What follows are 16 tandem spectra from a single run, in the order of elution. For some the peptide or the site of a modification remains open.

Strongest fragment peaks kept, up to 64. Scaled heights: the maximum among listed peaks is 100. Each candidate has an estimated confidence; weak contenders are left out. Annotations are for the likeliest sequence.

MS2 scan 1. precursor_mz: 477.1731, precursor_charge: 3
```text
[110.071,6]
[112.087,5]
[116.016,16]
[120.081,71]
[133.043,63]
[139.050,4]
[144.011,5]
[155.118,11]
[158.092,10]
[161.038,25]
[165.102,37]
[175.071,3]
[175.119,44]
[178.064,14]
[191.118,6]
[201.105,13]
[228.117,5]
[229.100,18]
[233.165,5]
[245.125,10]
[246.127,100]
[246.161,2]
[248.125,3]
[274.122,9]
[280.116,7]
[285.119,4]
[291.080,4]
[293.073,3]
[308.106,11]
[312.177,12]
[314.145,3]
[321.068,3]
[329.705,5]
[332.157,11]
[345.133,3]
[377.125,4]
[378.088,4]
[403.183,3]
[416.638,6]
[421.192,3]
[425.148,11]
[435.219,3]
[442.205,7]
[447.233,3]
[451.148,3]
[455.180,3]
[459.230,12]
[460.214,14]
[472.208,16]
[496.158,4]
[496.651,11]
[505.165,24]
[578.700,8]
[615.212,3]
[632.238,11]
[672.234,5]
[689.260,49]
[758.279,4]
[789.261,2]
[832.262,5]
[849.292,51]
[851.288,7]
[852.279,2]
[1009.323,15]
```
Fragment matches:
ion	m/z
y1 +R	175.119
y2 +H	312.177
y3 +C[Carbamidomethyl]	472.208
y4 +C[Carbamidomethyl]	632.238
y5 +G	689.260
y5^2	345.133
y6 +C[Carbamidomethyl]	849.292
y6^2	425.148
y7 +C[Carbamidomethyl]	1009.323
y7^2	505.165
y8^2 +F	578.700
b2 +C[Carbamidomethyl]I	274.122
b3 +F	421.192
y1-17	158.092
y3-17	455.180
y4-17	615.212
y4-17^2	308.106
y5-17	672.234
y6-17	832.262
y6-17^2	416.638
y7-17^2	496.651
b3-18	403.183
a1	133.043
a2	246.127
internal C[Carbamidomethyl]C[Carbamidomethyl]-28	293.073
internal C[Carbamidomethyl]C[Carbamidomethyl]	321.068
internal C[Carbamidomethyl]C[Carbamidomethyl]G	378.088
immonium H	110.071
immonium R-17	112.087
immonium F	120.081
Suggested sequence: C[Carbamidomethyl]IFC[Carbamidomethyl]C[Carbamidomethyl]GC[Carbamidomethyl]C[Carbamidomethyl]HR (almost certain)
Molecular formula: C54H84N20O16S5

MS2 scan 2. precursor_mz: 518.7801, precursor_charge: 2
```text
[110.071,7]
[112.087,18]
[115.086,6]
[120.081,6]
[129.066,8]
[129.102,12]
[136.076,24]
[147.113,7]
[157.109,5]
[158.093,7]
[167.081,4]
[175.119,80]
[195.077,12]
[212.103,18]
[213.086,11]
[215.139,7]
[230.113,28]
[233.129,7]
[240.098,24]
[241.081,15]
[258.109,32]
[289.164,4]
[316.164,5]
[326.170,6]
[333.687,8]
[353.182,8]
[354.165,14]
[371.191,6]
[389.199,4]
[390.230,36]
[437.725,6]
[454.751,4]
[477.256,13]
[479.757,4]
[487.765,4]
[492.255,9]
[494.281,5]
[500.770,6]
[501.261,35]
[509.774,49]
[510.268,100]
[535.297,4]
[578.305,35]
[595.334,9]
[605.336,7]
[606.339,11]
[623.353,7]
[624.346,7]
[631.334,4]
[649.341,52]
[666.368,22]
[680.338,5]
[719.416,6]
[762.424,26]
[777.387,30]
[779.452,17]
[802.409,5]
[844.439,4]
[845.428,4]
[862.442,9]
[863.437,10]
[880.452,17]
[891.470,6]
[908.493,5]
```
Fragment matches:
ion	m/z
y1 +R	175.119
y3 +YR	494.281
y4 +T	595.334
y5 +A	666.368
y5^2	333.687
y6 +I	779.452
y6^2	390.230
y7 +E	908.493
y7^2	454.751
b2 +QE	258.109
b3 +I	371.191
b7	862.442
y1-18	157.109
y1-17	158.093
y3-17	477.256
y4-17	578.305
y4-18^2	289.164
y5-17	649.341
y6-17	762.424
y7-17	891.470
b2-18	240.098
b2-17	241.081
b3-18	353.182
b3-17	354.165
b7-18	844.439
a2	230.113
precursor-18^2	509.774
precursor-17^2	510.268
internal ATYR	492.255
immonium R-17	112.087
immonium Y	136.076
Suggested sequence: QEIATYRR (almost certain)
Molecular formula: C44H73N15O14

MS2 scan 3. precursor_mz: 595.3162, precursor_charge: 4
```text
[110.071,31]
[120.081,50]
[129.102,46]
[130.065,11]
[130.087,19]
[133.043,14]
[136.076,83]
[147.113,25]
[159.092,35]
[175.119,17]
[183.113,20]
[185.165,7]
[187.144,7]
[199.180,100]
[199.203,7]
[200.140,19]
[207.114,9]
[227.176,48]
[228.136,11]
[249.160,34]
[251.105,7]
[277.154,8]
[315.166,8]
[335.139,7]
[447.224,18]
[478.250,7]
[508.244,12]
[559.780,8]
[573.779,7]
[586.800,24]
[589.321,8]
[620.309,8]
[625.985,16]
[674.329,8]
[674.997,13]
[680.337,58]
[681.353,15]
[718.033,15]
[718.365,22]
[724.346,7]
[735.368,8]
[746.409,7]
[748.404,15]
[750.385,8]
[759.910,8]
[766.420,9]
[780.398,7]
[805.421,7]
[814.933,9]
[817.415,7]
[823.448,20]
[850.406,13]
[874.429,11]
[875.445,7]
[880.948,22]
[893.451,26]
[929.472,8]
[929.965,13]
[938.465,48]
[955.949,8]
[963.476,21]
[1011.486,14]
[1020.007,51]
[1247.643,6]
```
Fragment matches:
ion	m/z
y1 +K	147.113
y8	893.451
y8^2	447.224
y12	1247.643
y14^2 +KR	766.420
y15^2 +N	823.448
y16^2 +N[Deamidated]	880.948
y17^2 +D	938.465
y17^3	625.985
y18^2 +Y	1020.007
y18^3	680.337
y19^3 +I	718.033
b2 +LL	227.176
y1-18	129.102
y1-17	130.087
y5-17	508.244
y8-18	875.445
y15-17^2	814.933
y17-18^2	929.472
y17-17^2	929.965
y18-17^2	1011.486
a2	199.180
internal IY-28	249.160
internal IY	277.154
immonium F	120.081
immonium Y	136.076
y19^3+i	718.365
Suggested sequence: LLIYDN[Deamidated]NKRPSGIPDRFSGSK (more likely than not); else LLIYDNN[Deamidated]KRPSGIPDRFSGSK (less likely)
The peaks do not settle the modification site.

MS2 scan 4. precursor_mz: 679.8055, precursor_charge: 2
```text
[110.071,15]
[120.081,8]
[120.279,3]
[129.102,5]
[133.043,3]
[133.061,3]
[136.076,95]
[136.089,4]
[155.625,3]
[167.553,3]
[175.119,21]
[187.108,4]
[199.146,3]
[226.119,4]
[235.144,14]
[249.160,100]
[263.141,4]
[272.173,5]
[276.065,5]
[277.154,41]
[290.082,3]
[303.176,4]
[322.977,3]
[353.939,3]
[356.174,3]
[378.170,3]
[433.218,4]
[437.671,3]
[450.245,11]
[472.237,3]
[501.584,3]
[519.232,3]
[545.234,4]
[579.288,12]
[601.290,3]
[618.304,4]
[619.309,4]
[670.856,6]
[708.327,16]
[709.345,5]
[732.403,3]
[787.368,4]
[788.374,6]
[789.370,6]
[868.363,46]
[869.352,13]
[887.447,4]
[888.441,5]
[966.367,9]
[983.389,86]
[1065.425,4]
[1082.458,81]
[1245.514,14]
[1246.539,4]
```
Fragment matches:
ion	m/z
y1 +R	175.119
y2 +Q	303.176
y3 +F	450.245
y4 +E	579.288
y5 +E	708.327
y6 +C[Carbamidomethyl]	868.363
y7 +D	983.389
y8 +V	1082.458
y9 +Y	1245.514
b2 +LY	277.154
y3-17	433.218
y7-17	966.367
y8-17	1065.425
a2	249.160
internal YV-28	235.144
internal YV	263.141
internal DC[Carbamidomethyl]	276.065
internal C[Carbamidomethyl]E	290.082
immonium F	120.081
immonium C(cam)	133.043
immonium Y	136.076
Suggested sequence: LYVDC[Carbamidomethyl]EEFQR (almost certain)
Molecular formula: C59H87N15O20S

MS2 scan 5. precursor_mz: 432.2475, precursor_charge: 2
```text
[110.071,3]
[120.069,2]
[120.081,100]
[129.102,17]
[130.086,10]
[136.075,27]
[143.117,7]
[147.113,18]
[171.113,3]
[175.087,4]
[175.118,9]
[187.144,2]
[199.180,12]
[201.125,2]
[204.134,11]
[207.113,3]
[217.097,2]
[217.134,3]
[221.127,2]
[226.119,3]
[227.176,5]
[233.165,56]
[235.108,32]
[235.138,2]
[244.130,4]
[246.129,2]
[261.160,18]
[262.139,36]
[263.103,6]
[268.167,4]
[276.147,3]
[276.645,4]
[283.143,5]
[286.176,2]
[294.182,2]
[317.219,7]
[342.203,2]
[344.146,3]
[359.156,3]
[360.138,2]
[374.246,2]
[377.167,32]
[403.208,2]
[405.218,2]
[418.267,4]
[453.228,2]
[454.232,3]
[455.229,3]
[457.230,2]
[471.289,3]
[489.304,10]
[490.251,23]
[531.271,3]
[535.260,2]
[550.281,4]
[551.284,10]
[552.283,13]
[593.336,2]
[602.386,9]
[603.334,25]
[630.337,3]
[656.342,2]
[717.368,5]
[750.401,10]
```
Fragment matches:
ion	m/z
y1 +K	147.113
y2 +D	262.139
y3 +D	377.167
y4 +I	490.251
y5 +I	603.334
y6 +F	750.401
b2 +LF	261.160
b3 +I	374.246
y1-18	129.102
y1-17	130.086
y2-18	244.130
y3-18	359.156
y3-17	360.138
a2	233.165
internal II-28	199.180
internal II	227.176
internal IID	342.203
internal IDD	344.146
internal IIDD	457.230
immonium F	120.081
Suggested sequence: LFIIDDK (almost certain)
Molecular formula: C41H66N8O12

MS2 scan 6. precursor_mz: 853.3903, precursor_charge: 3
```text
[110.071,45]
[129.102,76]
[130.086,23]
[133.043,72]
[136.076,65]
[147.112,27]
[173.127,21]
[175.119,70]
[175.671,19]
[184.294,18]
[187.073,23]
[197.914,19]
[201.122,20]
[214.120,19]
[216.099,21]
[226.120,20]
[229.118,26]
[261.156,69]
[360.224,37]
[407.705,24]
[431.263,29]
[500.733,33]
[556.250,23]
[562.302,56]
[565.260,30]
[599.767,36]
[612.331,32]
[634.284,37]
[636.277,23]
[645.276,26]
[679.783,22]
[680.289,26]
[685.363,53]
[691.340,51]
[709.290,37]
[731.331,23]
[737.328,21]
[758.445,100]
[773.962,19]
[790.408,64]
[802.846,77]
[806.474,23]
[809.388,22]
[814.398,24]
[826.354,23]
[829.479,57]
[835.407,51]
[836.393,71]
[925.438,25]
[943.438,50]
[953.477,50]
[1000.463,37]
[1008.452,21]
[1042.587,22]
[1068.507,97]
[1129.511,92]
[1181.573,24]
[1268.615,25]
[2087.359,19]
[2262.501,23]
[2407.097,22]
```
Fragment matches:
ion	m/z
y1 +K	147.112
y2 +N	261.156
y3 +V	360.224
y4 +A	431.263
y5 +M	562.302
y6 +E	691.340
y7 +V	790.408
y8 +Y	953.477
y9 +D	1068.507
y10 +I	1181.573
y11 +S	1268.615
b6	685.363
b7 +E	814.398
b7^2	407.705
b8 +E	943.438
b9 +G	1000.463
b9^2	500.733
b10 +E	1129.511
b10^2	565.260
b11^2 +C[Carbamidomethyl]	645.276
b14^2 +SID	802.846
y1-18	129.102
y1-17	130.086
b8-18	925.438
b10-18^2	556.250
b11-18^2	636.277
b12-18^2	679.783
b12-17^2	680.289
internal SI-28	173.127
internal EG	187.073
internal SI	201.122
internal VN	214.120
internal ID	229.118
immonium C(cam)	133.043
immonium Y	136.076
Suggested sequence: KLRGDDEEGEC[Carbamidomethyl]SIDYVEMAVNK via the M+1 peak (almost certain)
Molecular formula: C105H169N29O41S2

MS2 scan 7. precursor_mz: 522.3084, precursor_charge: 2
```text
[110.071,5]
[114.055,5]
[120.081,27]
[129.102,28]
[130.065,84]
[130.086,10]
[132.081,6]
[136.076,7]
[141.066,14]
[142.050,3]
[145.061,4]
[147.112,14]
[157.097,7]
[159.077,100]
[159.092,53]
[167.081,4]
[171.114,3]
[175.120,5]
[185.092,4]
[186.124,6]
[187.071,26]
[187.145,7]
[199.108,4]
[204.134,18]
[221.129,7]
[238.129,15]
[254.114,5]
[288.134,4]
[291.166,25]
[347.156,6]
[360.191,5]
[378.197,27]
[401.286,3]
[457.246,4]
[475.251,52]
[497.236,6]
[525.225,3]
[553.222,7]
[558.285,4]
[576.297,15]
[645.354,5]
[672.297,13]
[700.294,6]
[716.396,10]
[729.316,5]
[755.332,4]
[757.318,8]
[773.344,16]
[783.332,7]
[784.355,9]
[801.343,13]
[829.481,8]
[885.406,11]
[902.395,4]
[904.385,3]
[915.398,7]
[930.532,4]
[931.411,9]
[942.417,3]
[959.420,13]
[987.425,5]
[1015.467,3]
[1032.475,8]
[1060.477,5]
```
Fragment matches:
ion	m/z
y1 +R	175.120
y3 +IL	401.286
y5 +ED	645.354
y6 +A	716.396
y7 +L	829.481
y8 +T	930.532
y8-17^2	457.246
a2	187.145
Suggested sequence: LTLAEDILR (highly likely)
Molecular formula: C46H82N12O15

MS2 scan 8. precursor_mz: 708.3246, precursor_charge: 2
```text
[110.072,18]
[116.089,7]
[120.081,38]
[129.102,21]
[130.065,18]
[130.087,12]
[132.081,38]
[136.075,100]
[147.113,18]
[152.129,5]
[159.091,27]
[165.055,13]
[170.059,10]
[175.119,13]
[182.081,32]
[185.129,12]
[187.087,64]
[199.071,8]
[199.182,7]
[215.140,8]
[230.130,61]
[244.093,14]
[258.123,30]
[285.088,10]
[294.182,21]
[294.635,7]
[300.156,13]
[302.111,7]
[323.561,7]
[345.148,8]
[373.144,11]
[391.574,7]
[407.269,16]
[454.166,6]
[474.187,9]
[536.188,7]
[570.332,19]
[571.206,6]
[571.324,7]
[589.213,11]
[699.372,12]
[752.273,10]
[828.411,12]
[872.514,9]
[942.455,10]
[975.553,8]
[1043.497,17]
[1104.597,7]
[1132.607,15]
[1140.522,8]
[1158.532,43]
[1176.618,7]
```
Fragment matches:
ion	m/z
y1 +K	147.113
y2 +F	294.182
y3 +L	407.269
y4 +Y	570.332
y5 +E	699.372
y6 +E	828.411
y7 +N	942.455
y8 +T	1043.497
y9 +D	1158.532
b2 +AW	258.123
b3 +D	373.144
y1-18	129.102
y1-17	130.087
y9-18	1140.522
b5-17	571.206
a2	230.130
internal NE	244.093
internal WD	302.111
internal TNEE	474.187
immonium F	120.081
immonium Y	136.075
immonium W	159.091
Suggested sequence: AWDTNEEYLFK (almost certain)
Molecular formula: C66H90N14O21

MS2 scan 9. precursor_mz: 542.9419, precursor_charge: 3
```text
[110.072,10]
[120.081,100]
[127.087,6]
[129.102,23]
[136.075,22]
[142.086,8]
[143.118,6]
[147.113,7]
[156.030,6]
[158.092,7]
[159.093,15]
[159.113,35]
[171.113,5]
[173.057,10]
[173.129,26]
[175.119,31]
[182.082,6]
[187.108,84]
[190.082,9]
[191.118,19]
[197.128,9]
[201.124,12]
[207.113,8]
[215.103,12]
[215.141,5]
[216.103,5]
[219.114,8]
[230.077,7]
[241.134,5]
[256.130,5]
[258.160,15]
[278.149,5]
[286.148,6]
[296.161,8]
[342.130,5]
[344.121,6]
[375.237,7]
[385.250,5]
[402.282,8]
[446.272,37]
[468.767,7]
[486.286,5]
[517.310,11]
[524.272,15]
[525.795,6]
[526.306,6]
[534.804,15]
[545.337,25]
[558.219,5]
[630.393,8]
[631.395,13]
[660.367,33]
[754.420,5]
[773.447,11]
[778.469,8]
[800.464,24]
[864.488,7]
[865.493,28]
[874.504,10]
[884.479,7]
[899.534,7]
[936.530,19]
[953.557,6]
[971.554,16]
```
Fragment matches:
ion	m/z
y1 +R	175.119
y3 +SL	375.237
y4 +A	446.272
y5 +V	545.337
y6 +D	660.367
y7 +L	773.447
y8 +T	874.504
y9 +P	971.554
y9^2	486.286
y10^2 +P	534.804
b2 +DV	215.103
b5 +NDN	558.219
y1-17	158.092
y9-18	953.557
y10-18^2	525.795
a2	187.108
internal PPT-18	278.149
internal PPT	296.161
internal NDN	344.121
internal PPTLD	524.272
Suggested sequence: DVNDNPPTLDVASLR via the M+1 peak (almost certain)
Molecular formula: C68H112N20O26

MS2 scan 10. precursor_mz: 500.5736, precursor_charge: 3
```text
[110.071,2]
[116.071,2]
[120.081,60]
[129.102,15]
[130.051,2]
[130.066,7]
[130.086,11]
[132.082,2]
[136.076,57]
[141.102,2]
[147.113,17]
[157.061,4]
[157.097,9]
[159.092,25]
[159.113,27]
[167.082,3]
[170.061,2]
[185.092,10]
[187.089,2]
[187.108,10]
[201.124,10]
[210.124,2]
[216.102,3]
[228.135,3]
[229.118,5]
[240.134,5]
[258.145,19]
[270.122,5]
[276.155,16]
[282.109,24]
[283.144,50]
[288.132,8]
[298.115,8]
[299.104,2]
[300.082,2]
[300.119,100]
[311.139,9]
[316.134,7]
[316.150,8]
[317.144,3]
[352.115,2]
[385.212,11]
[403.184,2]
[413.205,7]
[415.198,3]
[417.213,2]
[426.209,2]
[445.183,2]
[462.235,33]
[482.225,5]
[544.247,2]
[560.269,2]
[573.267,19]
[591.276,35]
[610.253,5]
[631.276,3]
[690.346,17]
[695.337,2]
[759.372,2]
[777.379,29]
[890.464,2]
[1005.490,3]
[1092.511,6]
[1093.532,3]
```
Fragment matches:
ion	m/z
y1 +K	147.113
y2 +E	276.155
y3 +W	462.235
y4 +E	591.276
y5 +V	690.346
y6 +S	777.379
y7 +I	890.464
y8 +D	1005.490
b2 +FY	311.139
b5 +PSD	610.253
y1-18	129.102
y1-17	130.086
y2-18	258.145
y4-18	573.267
y6-18	759.372
a2	283.144
internal PS-28	157.097
internal SV-28	159.113
internal PS-18	167.082
internal PS	185.092
internal SV	187.108
internal IS	201.124
internal DI	229.118
internal PSD-18	282.109
internal PSD	300.119
internal SDI	316.150
internal SDIS	403.184
internal PSDI	413.205
internal VEW	415.198
immonium F	120.081
immonium Y	136.076
immonium W	159.092
Suggested sequence: FYPSDISVEWEK (almost certain)
Molecular formula: C71H98N14O22

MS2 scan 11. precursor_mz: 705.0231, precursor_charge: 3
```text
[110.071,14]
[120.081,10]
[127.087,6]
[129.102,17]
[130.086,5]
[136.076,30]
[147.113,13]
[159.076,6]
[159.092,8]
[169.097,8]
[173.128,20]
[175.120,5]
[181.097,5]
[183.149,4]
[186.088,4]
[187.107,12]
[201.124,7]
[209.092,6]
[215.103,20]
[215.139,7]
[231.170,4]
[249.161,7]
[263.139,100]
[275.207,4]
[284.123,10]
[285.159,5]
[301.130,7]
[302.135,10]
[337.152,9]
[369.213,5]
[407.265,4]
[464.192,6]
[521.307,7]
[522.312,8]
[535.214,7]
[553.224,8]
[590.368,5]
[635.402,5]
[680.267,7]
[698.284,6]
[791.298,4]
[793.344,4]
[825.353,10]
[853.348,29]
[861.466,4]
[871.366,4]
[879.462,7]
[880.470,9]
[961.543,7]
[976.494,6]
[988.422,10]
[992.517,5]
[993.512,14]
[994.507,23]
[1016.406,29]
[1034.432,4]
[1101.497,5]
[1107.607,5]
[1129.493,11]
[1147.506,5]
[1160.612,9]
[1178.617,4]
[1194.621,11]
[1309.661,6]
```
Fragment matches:
ion	m/z
y1 +K	147.113
y2 +K	275.207
y5 +MAL	590.368
y8 +EEL	961.543
y1-18	129.102
y1-17	130.086
a2	215.139
immonium Y	136.076
Suggested sequence: LEM[Oxidation]QYETLQEELMALKK (more likely than not)

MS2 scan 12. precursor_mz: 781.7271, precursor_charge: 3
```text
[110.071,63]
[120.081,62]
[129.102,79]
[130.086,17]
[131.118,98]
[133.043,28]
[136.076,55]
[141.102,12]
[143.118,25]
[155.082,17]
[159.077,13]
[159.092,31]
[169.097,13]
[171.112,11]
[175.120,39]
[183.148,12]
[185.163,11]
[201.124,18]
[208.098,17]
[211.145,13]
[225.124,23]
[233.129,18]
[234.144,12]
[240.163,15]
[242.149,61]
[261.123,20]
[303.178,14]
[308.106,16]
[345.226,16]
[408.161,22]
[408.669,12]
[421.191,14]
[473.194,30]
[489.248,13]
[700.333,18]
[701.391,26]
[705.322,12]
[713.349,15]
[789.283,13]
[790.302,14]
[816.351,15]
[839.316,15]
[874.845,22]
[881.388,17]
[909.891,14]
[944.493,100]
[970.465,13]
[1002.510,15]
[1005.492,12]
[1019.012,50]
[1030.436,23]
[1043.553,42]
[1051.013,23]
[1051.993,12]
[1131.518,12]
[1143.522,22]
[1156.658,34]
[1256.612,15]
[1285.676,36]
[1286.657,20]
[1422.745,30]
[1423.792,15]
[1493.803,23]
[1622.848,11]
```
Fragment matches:
ion	m/z
y1 +R	175.120
y3 +GL	345.226
y6 +NLE	701.391
y8 +GW	944.493
y9 +V	1043.553
y10 +L	1156.658
y11 +E	1285.676
y12 +H	1422.745
y13 +A	1493.803
y14 +E	1622.848
y18^2	1051.013
b2 +LQ	242.149
y18-64^2	1019.012
b2-17	225.124
internal PYM[Oxidation]	408.161
immonium H	110.071
immonium Y	136.076
immonium W	159.092
Suggested sequence: LQPYM[Oxidation]AEAHELVGWNLEGLR via the M+1 peak (highly likely); else LQP[Oxidation]YMAEAHELVGWNLEGLR via the M+1 peak (less likely)
The peaks do not settle the modification site.
Molecular formula: C105H160N28O31S

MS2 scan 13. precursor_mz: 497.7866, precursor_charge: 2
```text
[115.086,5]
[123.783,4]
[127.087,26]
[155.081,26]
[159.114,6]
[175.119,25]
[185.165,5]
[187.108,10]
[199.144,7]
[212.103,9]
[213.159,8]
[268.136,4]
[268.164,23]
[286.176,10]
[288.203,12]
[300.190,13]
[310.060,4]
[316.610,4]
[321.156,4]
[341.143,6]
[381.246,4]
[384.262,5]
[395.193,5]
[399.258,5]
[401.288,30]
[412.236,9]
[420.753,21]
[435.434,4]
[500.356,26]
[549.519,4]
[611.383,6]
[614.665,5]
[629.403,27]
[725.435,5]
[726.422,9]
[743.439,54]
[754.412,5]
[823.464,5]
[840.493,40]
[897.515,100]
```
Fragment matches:
ion	m/z
y1 +R	175.119
y2 +L	288.203
y3 +L	401.288
y4 +V	500.356
y5 +E	629.403
y6 +N	743.439
y7 +P	840.493
y7^2	420.753
y8 +G	897.515
b2 +PG	155.081
y3-17	384.262
y5-18	611.383
y6-18	725.435
y6-17	726.422
y7-17	823.464
y7-17^2	412.236
a2	127.087
internal VL-28	185.165
internal PN	212.103
internal VL	213.159
internal PNE	341.143
Suggested sequence: PGPNEVLLR (almost certain)
Molecular formula: C44H75N13O13

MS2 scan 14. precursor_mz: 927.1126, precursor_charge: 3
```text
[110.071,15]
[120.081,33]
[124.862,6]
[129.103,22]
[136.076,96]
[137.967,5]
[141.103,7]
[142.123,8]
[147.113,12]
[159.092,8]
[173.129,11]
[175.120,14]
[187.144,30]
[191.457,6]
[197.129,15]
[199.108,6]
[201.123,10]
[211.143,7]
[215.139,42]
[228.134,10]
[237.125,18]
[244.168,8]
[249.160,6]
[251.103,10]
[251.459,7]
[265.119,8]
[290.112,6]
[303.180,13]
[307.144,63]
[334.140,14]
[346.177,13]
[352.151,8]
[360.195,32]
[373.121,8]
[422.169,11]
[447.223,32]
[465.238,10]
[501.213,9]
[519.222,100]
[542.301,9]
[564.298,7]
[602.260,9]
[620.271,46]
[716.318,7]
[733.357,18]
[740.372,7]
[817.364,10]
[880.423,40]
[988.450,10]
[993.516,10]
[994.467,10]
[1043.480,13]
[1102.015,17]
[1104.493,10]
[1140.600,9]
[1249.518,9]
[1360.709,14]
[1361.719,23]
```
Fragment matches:
ion	m/z
y1 +K	147.113
y2 +C[Carbamidomethyl]	307.144
y3 +D	422.169
y4 +P	519.222
y5 +T	620.271
y6 +L	733.357
y7 +F	880.423
y8 +L	993.516
b2 +IT	215.139
b4 +YS	465.238
y1-18	129.103
y4-18	501.213
y5-18	602.260
b2-18	197.129
b3-18	360.195
b4-18	447.223
a2	187.144
internal SI-28	173.129
internal TP	199.108
internal SI	201.123
internal VQ	228.134
internal TY-28	237.125
internal YS	251.103
internal TY	265.119
internal TYS-18	334.140
internal TYS	352.151
immonium F	120.081
immonium Y	136.076
Suggested sequence: ITYSIVQTNC[Carbamidomethyl]SKEN[Deamidated]FLFLTPDC[Carbamidomethyl]K (about even); else ITYSIVQTN[Deamidated]C[Carbamidomethyl]SKENFLFLTPDC[Carbamidomethyl]K (less likely); else ITYSIVQ[Deamidated]TNC[Carbamidomethyl]SKENFLFLTPDC[Carbamidomethyl]K (less likely)

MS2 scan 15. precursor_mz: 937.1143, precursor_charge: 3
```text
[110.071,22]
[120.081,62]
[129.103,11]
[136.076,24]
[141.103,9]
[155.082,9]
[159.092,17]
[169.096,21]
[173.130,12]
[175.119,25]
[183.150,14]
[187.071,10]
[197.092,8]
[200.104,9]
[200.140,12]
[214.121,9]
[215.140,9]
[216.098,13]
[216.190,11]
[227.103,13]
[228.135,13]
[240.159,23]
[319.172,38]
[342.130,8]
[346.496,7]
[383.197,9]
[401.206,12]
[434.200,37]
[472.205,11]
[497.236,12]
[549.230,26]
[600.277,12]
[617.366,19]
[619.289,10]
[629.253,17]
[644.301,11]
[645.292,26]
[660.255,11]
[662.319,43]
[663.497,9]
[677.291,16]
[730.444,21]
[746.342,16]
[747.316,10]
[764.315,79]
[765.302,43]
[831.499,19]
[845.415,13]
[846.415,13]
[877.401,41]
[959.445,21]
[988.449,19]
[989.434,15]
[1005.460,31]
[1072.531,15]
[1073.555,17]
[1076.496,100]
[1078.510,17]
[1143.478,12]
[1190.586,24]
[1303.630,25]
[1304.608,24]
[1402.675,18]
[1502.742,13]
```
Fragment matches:
ion	m/z
y1 +R	175.119
y3 +SG	319.172
y4 +D	434.200
y5 +D	549.230
y6 +Q	677.291
y7 +S	764.315
y8 +L	877.401
y9 +Q	1005.460
y10 +A	1076.496
y12 +NI	1303.630
y13 +V	1402.675
b2 +AN[Deamidated]	187.071
b4 +LT	401.206
b6 +NF	662.319
y6-17	660.255
y9-17	988.449
b4-18	383.197
b5-18	497.236
b6-18	644.301
b6-17	645.292
b11-18	1143.478
internal AQ	200.104
internal NI-28	200.140
internal VN	214.121
internal LT	215.140
internal TN	216.098
internal PE	227.103
internal NI	228.135
internal PEN[Deamidated]	342.130
immonium F	120.081
Suggested sequence: AN[Deamidated]LTNFPEN[Deamidated]GTFVVNIAQLSQDDSGR (highly likely); else AN[Deamidated]LTNFPENGTFVVN[Deamidated]IAQLSQDDSGR (less likely)
The peaks do not settle the modification site.
Molecular formula: C120H185N33O45

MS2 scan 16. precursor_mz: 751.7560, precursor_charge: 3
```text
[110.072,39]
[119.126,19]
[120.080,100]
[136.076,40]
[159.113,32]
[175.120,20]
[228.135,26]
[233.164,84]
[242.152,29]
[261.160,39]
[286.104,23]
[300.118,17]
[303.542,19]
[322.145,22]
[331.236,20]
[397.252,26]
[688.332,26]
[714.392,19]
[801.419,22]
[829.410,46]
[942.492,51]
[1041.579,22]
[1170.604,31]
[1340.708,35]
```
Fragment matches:
ion	m/z
y7	829.410
y8 +I	942.492
y10 +EV	1170.604
y12 +GI	1340.708
b2 +IF	261.160
a2	233.164
internal LN	228.135
internal LQ	242.152
immonium H	110.072
immonium F	120.080
Suggested sequence: IFLQALNLGIEVIN[Deamidated]TTDHLK (highly likely)
Molecular formula: C103H169N25O31

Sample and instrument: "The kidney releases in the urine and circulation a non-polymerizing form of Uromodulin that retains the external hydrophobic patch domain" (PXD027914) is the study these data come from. Source species: Homo sapiens. The sample: material: urine; method: Orbitrap Exploris 480, FAIMS 3 compensation voltages, 180 min gradient. Digestion: trypsin. Spectra were acquired by HCD fragmentation.